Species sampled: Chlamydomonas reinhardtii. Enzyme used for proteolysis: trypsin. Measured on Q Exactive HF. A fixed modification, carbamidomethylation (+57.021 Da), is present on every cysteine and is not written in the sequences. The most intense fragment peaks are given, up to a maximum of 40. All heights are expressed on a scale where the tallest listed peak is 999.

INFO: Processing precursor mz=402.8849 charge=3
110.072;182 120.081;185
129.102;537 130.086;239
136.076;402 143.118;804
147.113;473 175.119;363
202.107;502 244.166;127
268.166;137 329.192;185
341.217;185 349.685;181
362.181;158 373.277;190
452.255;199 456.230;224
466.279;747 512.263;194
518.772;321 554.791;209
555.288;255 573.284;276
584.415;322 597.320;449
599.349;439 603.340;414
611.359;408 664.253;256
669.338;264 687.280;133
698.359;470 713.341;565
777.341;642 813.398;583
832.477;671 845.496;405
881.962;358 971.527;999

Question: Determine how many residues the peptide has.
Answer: Length: 11 residues.

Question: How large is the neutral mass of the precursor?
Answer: The neutral mass is 1205.633 Da, from (m/z − 1.00728) × 3.

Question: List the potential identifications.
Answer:
#1 GIGM(ox)TKDDLIK (confidence 0.99)

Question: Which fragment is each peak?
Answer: 129.10 y1-H2O | 130.09 y1-NH3 | 143.12 a2 | 147.11 y1 | 373.28 y3 | 518.77 y9++ | 603.34 y5 | 832.48 y7

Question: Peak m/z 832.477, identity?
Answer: The ion observed at m/z 832.477 is y7. It represents the last 7 residues (TKDDLIK), charge 1+.

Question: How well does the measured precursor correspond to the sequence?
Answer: Calculated m/z: 402.8848; error: +0.2 ppm.

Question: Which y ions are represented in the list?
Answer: y1, y3, y5, y7 and y9.